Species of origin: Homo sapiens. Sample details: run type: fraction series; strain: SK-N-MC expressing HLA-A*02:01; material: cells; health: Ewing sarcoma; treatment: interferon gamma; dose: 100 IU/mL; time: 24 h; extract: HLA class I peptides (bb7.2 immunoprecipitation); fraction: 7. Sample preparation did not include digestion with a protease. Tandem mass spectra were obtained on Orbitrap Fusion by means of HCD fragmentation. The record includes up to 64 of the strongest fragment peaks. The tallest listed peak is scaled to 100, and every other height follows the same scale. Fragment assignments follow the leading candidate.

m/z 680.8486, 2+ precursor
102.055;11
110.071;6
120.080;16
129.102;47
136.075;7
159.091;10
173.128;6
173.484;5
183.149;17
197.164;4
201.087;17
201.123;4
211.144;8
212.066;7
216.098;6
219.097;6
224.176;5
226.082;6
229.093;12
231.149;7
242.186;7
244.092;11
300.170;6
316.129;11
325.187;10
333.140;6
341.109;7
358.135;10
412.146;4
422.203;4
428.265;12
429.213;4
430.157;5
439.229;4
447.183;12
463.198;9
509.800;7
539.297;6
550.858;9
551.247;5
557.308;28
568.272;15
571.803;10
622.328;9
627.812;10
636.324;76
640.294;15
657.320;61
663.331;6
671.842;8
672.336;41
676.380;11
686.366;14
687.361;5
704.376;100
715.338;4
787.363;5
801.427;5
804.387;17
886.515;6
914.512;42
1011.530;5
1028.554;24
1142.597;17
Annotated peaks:
y2 +EA: 219.097
y3 +N: 333.140
y4 +N: 447.183
y6 +PI: 657.320
y7 +F: 804.387
b2 +KL: 242.186
b3 +W: 428.265
b4 +E: 557.308
b5 +F: 704.376
b6 +P: 801.427
b7 +I: 914.512
b8 +N: 1028.554
b9 +N: 1142.597
b9++: 571.803
b10++ +E: 636.324
y2-H2O: 201.087
y4-NH3: 430.157
y6-NH3: 640.294
y7-NH3: 787.363
b2-H2O: 224.176
b4-H2O: 539.297
b5-H2O: 686.366
b8-NH3: 1011.530
b10-NH3++: 627.812
a5: 676.380
a7: 886.515
precursor-H2O++: 671.842
precursor-NH3++: 672.336
internal-PI-CO: 183.149
internal-PI: 211.144
internal-NE-CO: 216.098
internal-NE-H2O: 226.082
internal-NN: 229.093
internal-NE: 244.092
internal-LW: 300.170
internal-WE: 316.129
internal-PIN: 325.187
internal-NNE: 358.135
internal-LWE: 429.213
internal-PINN: 439.229
internal-WEF: 463.198
internal-PINNE: 568.272
imm. E: 102.055
imm. F: 120.080
imm. W: 159.091
First choice: KLWEFPINNEA (0.99)
Elemental formula: C64H93N15O18
Precursor mass error: +0.3 ppm
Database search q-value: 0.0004
Taxon: Homo sapiens
Neutral mass: 1359.683 Da
Order not fixed by the main ion series: K1-L2